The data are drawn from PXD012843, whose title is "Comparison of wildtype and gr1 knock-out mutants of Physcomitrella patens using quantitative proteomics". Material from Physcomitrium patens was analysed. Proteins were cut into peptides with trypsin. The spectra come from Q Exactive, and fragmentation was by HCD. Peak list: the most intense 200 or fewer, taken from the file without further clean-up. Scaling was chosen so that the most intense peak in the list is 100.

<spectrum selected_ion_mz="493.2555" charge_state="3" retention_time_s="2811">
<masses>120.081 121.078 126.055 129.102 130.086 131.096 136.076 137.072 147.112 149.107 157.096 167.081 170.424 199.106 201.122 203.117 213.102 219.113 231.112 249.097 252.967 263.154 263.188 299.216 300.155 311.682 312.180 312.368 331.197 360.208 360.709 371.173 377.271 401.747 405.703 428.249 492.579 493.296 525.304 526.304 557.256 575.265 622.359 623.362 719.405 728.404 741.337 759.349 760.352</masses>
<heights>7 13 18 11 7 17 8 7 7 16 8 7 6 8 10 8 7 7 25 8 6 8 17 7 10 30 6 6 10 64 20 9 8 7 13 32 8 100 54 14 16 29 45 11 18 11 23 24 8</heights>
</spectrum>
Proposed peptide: KEESTPSPPPPPSK
Reliability: 99%
Chemical formula: C65H104N16O23
Theoretical neutral mass: 1476.7460 Da
Error: -0.9 ppm
Intensity explained: 56%
Bonds covered: 7 of 13
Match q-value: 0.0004
Annotated peaks: 147.112: y1; 331.197: y3; 428.249: y4; 525.304: y5; 263.154: y5^2+; 622.359: y6; 311.682: y6^2+; 719.405: y7; 360.208: y7^2+; 575.265: b5; 759.349: b7; 129.102: y1-H2O; 130.086: y1-NH3; 157.096: y3-H2O^2+; 557.256: b5-H2O; 741.337: b7-H2O; 371.173: b7-H2O^2+; 199.106: int(TP); 360.709: y7^2+ iso1; 526.304: y5 iso1; 623.362: y6 iso1; 760.352: b7 iso1